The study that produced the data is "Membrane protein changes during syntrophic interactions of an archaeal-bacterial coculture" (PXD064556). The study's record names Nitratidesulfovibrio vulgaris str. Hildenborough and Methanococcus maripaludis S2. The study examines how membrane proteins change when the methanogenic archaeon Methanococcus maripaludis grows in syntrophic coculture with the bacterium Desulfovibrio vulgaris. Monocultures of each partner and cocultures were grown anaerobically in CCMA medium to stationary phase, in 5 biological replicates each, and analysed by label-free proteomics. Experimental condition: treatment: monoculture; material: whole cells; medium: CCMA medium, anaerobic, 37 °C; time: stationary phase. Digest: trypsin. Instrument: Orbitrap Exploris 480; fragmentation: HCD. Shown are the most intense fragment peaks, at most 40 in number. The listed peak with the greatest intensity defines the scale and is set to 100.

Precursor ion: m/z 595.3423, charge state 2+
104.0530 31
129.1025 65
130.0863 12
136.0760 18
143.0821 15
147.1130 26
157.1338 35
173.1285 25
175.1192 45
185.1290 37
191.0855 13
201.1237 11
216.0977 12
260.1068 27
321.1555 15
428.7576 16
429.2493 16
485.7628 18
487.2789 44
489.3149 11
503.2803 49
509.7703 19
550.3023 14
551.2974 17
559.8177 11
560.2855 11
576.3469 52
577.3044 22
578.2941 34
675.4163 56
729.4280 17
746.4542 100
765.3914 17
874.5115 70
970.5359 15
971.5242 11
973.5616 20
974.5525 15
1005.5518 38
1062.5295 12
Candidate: ALMQAVSSVKR
Confidence: 0.99
Modifications: none
Error: +4.3 ppm
Bond coverage: 8 of 10
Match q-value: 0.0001
Observed mass: 1188.670 Da
Ions assigned:
ion	m/z
y7	746.45
y8	874.51
y6	675.42
y5	576.35
y9^2+	503.28
y1	175.12
y9	1005.55
b2	185.13
a2	157.13
immonium M	104.05
int. MQ	260.11
y7-NH3	729.43
y8-H2O^2+	428.76
y8-NH3^2+	429.25
y10^2+	559.82
y4	489.31